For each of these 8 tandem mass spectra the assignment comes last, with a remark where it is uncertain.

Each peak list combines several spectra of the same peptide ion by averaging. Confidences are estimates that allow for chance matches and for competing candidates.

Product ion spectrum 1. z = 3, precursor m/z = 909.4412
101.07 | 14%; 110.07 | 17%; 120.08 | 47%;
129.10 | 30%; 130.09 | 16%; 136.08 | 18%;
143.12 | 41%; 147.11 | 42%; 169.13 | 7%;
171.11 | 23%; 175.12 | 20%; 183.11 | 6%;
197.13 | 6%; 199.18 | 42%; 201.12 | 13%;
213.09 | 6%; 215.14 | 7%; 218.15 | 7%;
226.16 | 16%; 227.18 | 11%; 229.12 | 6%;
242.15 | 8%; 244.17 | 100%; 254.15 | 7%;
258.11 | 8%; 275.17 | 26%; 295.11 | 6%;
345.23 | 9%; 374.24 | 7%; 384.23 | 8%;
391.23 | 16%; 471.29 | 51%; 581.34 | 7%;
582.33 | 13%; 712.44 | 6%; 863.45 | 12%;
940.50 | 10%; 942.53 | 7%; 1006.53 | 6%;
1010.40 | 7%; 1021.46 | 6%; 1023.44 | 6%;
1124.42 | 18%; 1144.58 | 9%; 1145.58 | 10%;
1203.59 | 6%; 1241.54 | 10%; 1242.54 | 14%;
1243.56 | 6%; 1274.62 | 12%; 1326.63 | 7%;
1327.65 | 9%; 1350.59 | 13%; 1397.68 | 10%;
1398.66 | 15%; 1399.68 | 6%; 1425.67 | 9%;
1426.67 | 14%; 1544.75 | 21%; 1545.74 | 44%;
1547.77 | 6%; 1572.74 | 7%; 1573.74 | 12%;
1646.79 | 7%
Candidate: IINGGEHADNN(deam)VDIQEFM(ox)IQPVGAK
Confidence: tentative, 55%
Close rivals: IIN(deam)GGEHADNNVDIQEFM(ox)IQPVGAK (doubtful, 30%); IINGGEHADN(deam)NVDIQEFM(ox)IQPVGAK (doubtful, 5%)
Protein match: Enolase (eno, P0A6P9)
Ions assigned for the leading candidate: 101.07 (Q immonium) | 110.07 (H immonium) | 120.08 (F immonium) | 129.10 (y_1-H2O) | 130.09 (y_1-NH3) | 147.11 (y_1) | 199.18 (a_2) | 201.12 (y_2-NH3) | 218.15 (y_2) | 227.18 (b_2) | 254.15 (int(PVG)) | 275.17 (y_3) | 374.24 (y_4) | 471.29 (y_5) | 582.33 (y_6-NH3) | 712.44 (y_7) | 942.53 (y_9-CH4SO) | 1006.53 (y_9) | 1021.46 (b_10) | 1350.59 (b_13) | 1573.74 (b_15-H2O)

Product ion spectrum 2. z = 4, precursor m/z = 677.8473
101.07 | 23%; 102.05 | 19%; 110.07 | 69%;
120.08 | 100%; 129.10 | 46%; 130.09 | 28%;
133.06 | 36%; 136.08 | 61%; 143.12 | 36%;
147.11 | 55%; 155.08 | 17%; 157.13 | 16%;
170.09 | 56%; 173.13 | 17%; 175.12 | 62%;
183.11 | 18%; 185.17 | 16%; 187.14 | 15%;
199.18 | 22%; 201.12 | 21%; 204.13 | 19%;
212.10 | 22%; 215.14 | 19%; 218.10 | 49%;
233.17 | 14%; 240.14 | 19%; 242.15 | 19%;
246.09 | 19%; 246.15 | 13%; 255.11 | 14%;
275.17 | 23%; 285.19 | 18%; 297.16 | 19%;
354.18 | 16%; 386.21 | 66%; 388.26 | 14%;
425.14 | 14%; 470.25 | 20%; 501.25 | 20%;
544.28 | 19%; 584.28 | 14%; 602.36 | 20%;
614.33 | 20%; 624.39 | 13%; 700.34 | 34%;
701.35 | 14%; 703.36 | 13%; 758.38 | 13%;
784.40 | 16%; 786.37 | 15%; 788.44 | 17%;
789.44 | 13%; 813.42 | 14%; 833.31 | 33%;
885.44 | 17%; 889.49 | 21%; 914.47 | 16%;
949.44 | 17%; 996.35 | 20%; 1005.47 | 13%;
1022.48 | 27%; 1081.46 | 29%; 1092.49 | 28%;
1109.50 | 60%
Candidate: IGAAIGSGIGGLGLIEENHTSLM(ox)N(deam)GGPR
Confidence: tentative, 60%
Ions assigned: 102.05 (E immonium) | 110.07 (H immonium) | 143.12 (a_2) | 175.12 (y_1) | 242.15 (b_3) | 386.21 (y_4) | 501.25 (y_5) | 584.28 (y_6-CH4SO) | 784.40 (y_8-CH4SO) | 786.37 (y_14++) | 885.44 (y_9-CH4SO) | 949.44 (y_9)

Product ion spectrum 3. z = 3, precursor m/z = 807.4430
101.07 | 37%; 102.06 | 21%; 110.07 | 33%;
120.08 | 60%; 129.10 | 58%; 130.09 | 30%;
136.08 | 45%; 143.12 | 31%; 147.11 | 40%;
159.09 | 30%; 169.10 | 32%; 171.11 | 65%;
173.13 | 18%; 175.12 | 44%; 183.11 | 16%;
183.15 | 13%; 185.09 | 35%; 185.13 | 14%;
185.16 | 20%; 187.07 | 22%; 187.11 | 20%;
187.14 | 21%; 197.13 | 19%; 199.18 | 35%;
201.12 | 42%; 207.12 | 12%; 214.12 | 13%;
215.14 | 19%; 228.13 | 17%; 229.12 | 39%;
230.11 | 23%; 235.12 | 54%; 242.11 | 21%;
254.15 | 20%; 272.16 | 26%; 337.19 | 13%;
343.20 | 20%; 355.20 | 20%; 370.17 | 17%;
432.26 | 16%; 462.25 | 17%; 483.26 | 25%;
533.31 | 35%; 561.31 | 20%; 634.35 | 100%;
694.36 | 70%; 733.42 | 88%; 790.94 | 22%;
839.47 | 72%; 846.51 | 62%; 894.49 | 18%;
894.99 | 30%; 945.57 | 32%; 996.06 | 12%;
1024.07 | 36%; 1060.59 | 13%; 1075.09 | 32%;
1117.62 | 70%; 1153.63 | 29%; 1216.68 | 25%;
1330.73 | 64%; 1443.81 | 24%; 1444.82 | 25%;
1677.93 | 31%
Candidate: IGTTGAIQ(deam)PHINVGDVLVTTASVR
Confidence: fairly confident, 90%
Close rivals: IGTTGAIQPHIN(deam)VGDVLVTTASVR (doubtful, 5%)
Theoretical neutral mass: 2419.3071 Da
Share of listed intensity explained: 64%
Protein match: Uridine phosphorylase (udp, P12758)
Residues the ladder does not order: I1-G2, T4-G5, A6-Q8, A21-V23
Ions assigned for the leading candidate: 110.07 (H immonium) | 143.12 (a_2) | 169.10 (int(SV-H2O)) | 171.11 (b_2) | 173.13 (int(VT-CO)) | 175.12 (y_1) | 183.11 (int(VT-H2O)) | 185.13 (int(AI)) | 187.11 (int(SV)) | 201.12 (int(VT)) | 207.12 (int(PH-CO)) | 214.12 (int(NV)) | 228.13 (int(IN)) | 230.11 (int(TGA)) | 235.12 (int(PH)) | 254.15 (b_3-H2O) | 272.16 (b_3) | 343.20 (int(TGAI)) | 355.20 (b_4-H2O) | 432.26 (y_4) | 462.25 (int(PHIN)) | 483.26 (b_6-H2O) | 533.31 (y_5) | 561.31 (int(PHINV)) | 634.35 (y_6) | 733.42 (y_7) | 790.94 (y_15++) | 839.47 (y_16++) | 846.51 (y_8) | 894.99 (y_17-H2O++) | 945.57 (y_9) | 996.06 (y_19++) | 1060.59 (y_10) | 1075.09 (y_21++) | 1117.62 (y_11) | 1216.68 (y_12) | 1330.73 (y_13) | 1443.81 (y_14) | 1444.82 (y_14 M+1) | 1677.93 (y_16)

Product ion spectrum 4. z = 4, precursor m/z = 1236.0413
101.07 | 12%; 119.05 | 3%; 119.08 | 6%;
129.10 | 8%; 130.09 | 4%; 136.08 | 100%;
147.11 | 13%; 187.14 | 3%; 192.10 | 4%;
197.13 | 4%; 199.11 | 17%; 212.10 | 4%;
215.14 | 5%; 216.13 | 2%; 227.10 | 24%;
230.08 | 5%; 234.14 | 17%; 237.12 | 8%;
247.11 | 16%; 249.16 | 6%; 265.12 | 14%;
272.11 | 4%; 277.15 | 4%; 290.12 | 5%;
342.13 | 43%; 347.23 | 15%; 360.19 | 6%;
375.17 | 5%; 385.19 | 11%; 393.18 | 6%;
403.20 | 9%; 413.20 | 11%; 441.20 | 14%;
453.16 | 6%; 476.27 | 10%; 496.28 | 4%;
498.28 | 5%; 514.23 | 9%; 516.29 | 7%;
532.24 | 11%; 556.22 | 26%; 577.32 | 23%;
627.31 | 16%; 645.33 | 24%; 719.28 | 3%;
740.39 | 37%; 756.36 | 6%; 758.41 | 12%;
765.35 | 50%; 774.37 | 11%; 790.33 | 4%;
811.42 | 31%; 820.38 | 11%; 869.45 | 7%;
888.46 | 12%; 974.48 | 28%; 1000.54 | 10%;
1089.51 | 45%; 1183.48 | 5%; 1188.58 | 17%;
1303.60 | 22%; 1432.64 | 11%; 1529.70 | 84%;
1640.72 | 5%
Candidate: IGMTLEIELGC(cam)TGGEEDGVDN(deam)SHM(ox)DASALYTQPEDVDYAYTELSK
Confidence: fairly confident, 90%
Theoretical neutral mass: 4940.1362 Da
Share of listed intensity explained: 86%
Protein match: Fructose-bisphosphate aldolase class 2 (fbaA, P0AB71)
Residues the ladder does not order: I1-T4, E8-L9, G10-Q32, P33-E34
Ions assigned: 101.07 (Q immonium) | 129.10 (y_1-H2O) | 130.09 (y_1-NH3) | 136.08 (Y immonium) | 147.11 (y_1) | 187.14 (int(TL-CO)) | 197.13 (int(TL-H2O)) | 199.11 (int(PE-CO)) | 215.14 (int(TL)) | 216.13 (y_2-H2O) | 227.10 (int(PE)) | 234.14 (y_2) | 237.12 (int(YT-CO)) | 247.11 (int(YT-H2O)) | 249.16 (int(LY-CO)) | 265.12 (int(YT)) | 272.11 (int(GMT-H2O)) | 277.15 (int(LY)) | 290.12 (int(GMT)) | 342.13 (int(PED)) | 347.23 (y_3) | 375.17 (int(YTQ-H2O)) | 385.19 (b_4-H2O) | 393.18 (int(YTQ)) | 403.20 (b_4) | 441.20 (int(PEDV)) | 476.27 (y_4) | 498.28 (b_5-H2O) | 516.29 (b_5) | 556.22 (int(PEDVD)) | 577.32 (y_5) | 627.31 (b_6-H2O) | 645.33 (b_6) | 719.28 (int(PEDVDY)) | 740.39 (y_6) | 758.41 (b_7) | 765.35 (y_13++) | 811.42 (y_7) | 820.38 (y_14-H2O++) | 974.48 (y_8) | 1000.54 (b_9) | 1089.51 (y_9) | 1188.58 (y_10) | 1303.60 (y_11) | 1529.70 (y_13)

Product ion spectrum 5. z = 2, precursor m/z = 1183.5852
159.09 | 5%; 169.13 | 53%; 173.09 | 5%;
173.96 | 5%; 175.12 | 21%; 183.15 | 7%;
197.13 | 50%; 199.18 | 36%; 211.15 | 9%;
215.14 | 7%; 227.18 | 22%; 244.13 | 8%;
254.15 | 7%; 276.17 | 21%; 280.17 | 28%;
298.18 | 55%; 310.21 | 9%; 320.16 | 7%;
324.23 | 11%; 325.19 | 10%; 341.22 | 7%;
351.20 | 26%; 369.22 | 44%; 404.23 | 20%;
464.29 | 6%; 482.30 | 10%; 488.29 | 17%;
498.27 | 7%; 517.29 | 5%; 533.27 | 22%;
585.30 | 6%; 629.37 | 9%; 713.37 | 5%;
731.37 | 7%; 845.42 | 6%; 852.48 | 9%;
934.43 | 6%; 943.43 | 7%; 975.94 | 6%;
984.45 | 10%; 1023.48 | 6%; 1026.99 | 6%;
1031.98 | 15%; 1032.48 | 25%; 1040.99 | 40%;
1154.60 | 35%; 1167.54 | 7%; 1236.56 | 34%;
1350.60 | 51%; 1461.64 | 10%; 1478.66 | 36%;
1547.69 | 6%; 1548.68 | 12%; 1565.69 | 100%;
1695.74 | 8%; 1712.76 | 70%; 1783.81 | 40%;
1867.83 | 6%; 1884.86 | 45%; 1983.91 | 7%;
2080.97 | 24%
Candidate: IIPVTAFSQNC(cam)SLIWCEQTR
Confidence: fairly confident, 90%
Theoretical neutral mass: 2365.1559 Da
Share of listed intensity explained: 13%
Protein match: Hydroxyacylglutathione hydrolase GloC (gloC, P75849)
Residues the ladder does not order: V4-C16
Ions assigned: 159.09 (W immonium) | 175.12 (y_1) | 199.18 (a_2) | 227.18 (b_2) | 276.17 (y_2) | 324.23 (b_3) | 404.23 (y_3) | 533.27 (y_4)

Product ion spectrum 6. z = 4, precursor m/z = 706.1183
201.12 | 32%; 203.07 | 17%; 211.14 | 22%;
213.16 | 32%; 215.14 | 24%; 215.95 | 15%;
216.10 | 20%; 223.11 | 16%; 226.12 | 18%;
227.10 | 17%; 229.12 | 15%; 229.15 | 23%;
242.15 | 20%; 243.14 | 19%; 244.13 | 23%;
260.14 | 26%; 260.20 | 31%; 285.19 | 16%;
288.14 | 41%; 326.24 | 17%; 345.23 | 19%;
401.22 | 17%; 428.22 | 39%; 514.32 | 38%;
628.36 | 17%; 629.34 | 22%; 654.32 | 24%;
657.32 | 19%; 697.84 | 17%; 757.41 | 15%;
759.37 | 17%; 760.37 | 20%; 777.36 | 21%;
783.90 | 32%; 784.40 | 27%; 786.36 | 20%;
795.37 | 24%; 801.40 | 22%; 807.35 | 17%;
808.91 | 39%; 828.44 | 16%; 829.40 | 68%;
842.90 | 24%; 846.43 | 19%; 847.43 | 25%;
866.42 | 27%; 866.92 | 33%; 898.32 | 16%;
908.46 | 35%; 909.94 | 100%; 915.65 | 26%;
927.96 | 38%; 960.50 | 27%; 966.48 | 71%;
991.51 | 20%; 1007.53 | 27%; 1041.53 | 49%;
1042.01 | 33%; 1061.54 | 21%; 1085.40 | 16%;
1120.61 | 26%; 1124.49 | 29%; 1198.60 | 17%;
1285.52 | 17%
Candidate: IGAAIGSGIGGLGLIEEN(deam)HTSLMN(deam)GGPRK
Confidence: fairly confident, 90%
Theoretical neutral mass: 2820.4440 Da
Share of listed intensity explained: 26%
Protein match: 3-oxoacyl-[acyl-carrier-protein] synthase 2 (fabF, P0AAI5)
Residues the ladder does not order: I1-A3, A4-I9, G10-L12, G13-L14, S21-L22, G26-K29
Ions assigned: 229.15 (y_4++) | 242.15 (b_3) | 514.32 (y_5) | 629.34 (y_6) | 657.32 (y_12++) | 760.37 (y_7) | 777.36 (y_14-H2O++) | 786.36 (y_14++) | 842.90 (y_15++) | 927.96 (y_17++) | 960.50 (y_9) | 966.48 (b_21-NH3++) | 1041.53 (y_20++) | 1061.54 (y_10) | 1198.60 (y_11)

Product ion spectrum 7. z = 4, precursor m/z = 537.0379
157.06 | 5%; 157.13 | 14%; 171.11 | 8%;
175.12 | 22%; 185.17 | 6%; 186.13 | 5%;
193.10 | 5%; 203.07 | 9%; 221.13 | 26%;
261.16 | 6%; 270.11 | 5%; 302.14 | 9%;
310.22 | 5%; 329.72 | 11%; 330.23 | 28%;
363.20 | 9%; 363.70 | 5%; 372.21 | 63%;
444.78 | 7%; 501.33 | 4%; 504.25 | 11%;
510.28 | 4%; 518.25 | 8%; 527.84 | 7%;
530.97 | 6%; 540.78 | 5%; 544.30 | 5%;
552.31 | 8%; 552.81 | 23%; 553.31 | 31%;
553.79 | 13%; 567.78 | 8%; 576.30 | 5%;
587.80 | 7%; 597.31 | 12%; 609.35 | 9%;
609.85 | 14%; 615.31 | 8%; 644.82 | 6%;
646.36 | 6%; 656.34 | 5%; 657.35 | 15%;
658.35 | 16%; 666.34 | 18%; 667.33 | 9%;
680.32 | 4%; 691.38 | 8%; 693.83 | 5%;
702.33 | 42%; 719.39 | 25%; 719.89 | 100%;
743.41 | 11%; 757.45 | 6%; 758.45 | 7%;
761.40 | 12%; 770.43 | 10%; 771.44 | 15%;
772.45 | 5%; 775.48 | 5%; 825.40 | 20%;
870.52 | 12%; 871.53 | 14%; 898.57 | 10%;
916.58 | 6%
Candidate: IINEPTAAALAYGLDKGTGNR
Confidence: tentative, 60%
Ions assigned: 175.12 (y_1) | 504.25 (y_5) | 540.78 (y_10++) | 567.78 (y_11-NH3++) | 576.30 (y_11++) | 615.31 (y_6-NH3)

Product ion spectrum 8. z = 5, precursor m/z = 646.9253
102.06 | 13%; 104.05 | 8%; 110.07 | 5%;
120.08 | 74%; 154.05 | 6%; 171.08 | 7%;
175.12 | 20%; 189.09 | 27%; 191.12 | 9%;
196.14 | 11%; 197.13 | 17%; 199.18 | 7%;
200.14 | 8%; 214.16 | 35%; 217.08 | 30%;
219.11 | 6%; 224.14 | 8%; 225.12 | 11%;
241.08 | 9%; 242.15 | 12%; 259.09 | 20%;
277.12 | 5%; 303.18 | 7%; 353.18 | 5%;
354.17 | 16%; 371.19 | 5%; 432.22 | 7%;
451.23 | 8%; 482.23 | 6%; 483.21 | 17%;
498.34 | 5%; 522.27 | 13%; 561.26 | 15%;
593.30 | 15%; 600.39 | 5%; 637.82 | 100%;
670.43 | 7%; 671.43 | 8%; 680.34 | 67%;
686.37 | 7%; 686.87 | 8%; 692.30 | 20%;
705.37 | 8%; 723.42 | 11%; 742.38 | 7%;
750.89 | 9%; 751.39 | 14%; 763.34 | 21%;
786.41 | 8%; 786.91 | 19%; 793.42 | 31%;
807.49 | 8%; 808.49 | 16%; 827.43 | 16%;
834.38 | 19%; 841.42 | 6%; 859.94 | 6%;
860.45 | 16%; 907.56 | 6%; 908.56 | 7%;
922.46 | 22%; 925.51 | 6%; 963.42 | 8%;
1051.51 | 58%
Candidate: ILEQC(cam)LNN(deam)MPEGPFKADHPLTTPPPKER
Confidence: doubtful, 30%
Close rivals: ILEQC(cam)LN(deam)NMPEGPFKADHPLTTPPPKER (doubtful, 30%)
Ions assigned for the leading candidate: 102.06 (E immonium) | 104.05 (M immonium) | 110.07 (H immonium) | 120.08 (F immonium) | 175.12 (y_1) | 199.18 (a_2) | 705.37 (y_19+++) | 723.42 (y_6) | 925.51 (y_8)

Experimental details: Organism of origin: Escherichia coli. For these spectra the fragmentation method was HCD.